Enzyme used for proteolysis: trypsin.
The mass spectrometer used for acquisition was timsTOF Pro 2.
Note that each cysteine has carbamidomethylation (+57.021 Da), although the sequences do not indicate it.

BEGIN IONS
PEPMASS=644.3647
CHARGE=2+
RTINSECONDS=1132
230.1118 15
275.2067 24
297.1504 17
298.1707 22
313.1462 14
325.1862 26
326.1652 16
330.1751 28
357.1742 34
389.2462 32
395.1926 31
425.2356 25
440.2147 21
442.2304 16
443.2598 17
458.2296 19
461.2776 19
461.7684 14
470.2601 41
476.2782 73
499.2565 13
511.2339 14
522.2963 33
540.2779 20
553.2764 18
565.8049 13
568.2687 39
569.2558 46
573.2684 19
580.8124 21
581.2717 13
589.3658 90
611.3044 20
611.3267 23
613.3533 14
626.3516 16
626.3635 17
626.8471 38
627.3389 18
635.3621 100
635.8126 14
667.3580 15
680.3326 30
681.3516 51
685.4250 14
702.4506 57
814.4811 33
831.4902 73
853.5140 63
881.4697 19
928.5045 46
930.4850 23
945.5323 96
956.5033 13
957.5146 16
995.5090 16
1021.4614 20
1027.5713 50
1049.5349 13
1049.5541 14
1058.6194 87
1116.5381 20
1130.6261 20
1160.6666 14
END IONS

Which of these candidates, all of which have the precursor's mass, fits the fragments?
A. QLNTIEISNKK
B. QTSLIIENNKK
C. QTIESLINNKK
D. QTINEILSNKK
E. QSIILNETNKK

D, i.e. QTINEILSNKK. Count the b and y ions that match: 5 for A, 4 for B, 5 for C, 9 for D and 2 for E.

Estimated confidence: very strong
Fragment ions:
230.1118	b2
275.2067	y2
325.1862	b3-H2O
326.1652	b3-NH3
330.1751	internal SNK
357.1742	internal INE
389.2462	y3
440.2147	b4-NH3
443.2598	internal LSNK
470.2601	internal INEI
476.2782	y4
568.2687	b5-H2O
569.2558	b5-NH3
589.3658	y5
635.3621	prec-H2O++
681.3516	b6-H2O
685.4250	y6-NH3
702.4506	y6
831.4902	y7
881.4697	b8-H2O
928.5045	y8-NH3
945.5323	y8
995.5090	b9-H2O
1058.6194	y9